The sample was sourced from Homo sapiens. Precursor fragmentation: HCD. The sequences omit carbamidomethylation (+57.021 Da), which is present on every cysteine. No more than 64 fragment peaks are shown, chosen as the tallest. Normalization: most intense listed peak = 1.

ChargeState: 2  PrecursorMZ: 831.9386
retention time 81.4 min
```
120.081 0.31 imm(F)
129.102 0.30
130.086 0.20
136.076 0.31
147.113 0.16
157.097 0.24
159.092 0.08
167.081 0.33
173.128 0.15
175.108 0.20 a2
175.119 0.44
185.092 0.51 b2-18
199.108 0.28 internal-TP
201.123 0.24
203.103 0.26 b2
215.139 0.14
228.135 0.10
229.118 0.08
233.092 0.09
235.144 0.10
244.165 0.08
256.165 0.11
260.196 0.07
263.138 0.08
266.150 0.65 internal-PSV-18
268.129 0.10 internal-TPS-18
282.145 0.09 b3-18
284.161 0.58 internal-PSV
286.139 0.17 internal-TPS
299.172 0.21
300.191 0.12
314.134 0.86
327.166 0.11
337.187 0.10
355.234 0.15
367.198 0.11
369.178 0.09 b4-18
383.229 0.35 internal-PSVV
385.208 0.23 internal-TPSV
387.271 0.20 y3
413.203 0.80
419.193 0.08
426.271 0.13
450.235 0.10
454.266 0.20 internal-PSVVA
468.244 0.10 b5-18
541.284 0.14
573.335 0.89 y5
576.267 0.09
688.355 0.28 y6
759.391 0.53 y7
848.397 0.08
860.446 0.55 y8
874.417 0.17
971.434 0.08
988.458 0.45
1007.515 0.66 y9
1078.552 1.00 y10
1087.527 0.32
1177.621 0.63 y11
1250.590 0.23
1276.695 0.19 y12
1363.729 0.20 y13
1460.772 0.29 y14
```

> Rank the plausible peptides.
#1 TTPSVVAFTADGERLV | high

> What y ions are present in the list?
y3, y5, y6, y7, y8, y9, y10, y11, y12, y13 and y14.